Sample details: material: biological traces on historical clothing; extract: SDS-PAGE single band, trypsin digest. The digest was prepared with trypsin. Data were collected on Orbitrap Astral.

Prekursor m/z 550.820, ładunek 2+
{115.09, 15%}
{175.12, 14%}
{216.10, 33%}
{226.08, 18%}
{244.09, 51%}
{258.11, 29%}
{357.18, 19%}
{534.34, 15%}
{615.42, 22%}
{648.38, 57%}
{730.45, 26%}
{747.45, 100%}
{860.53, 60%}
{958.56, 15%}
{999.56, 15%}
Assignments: y1 +R (175.12); y5 (615.42); y6 +D (730.45); y8 +DL (958.56); b3 +AAD (258.11); a2 (115.09)
Best match: AADLDLLLTR
ID confidence: 99%
Not ruled out: none found
Mods: none
Chemical formula: C48H85N13O16
Backbone bonds with an ion: 5 of 9
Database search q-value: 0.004